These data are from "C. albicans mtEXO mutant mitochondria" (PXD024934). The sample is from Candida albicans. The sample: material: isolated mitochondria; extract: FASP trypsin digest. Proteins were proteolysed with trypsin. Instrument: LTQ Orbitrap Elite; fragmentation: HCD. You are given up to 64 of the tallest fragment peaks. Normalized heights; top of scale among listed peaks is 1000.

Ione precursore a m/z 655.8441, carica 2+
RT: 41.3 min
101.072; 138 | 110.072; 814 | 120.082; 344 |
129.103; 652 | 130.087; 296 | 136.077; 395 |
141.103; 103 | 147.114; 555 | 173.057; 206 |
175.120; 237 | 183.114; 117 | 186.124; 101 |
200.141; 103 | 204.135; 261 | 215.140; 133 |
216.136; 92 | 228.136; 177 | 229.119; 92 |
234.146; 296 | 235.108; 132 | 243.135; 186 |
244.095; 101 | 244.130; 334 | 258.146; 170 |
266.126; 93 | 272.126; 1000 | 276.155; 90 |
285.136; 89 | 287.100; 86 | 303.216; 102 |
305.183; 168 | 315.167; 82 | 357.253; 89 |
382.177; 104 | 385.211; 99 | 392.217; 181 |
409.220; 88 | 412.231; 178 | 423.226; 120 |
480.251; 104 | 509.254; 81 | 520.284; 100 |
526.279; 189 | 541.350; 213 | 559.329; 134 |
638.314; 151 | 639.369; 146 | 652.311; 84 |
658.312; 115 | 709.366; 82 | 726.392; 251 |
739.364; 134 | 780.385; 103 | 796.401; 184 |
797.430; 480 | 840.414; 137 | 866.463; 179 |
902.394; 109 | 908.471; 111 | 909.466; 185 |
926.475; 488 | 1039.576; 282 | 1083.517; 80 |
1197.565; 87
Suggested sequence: DGVIEASINHQK (secure)
Modifications: none
Precursor error: +8.4 ppm
Bond coverage: 8 of 11
Source protein: Proteasome regulatory particle lid subunit (RPN3, A0A1D8PD15)
Species: Candida albicans
Stretches of unproven order: D1-G2, S7-I8, H10-Q11
Assigned peaks:
m/z 272.126: b3
m/z 110.072: Imm-H
m/z 129.103: y1-H2O
m/z 147.114: y1
m/z 926.475: y8
m/z 797.430: y7
m/z 244.130: a3
m/z 130.087: y1-NH3
m/z 726.392: y6
m/z 173.057: b2
m/z 526.279: y4
m/z 243.135: int(IE)
m/z 412.231: y3
m/z 228.136: int(IN)
m/z 258.146: y2-NH3
m/z 101.072: Imm-Q
m/z 215.140: int(IE-CO)
m/z 908.471: y8-H2O
m/z 200.141: int(IN-CO)
m/z 520.284: y9²⁺
m/z 385.211: b4
m/z 266.126: int(HQ)
m/z 709.366: y6-NH3
m/z 315.167: int(SIN)
m/z 509.254: y4-NH3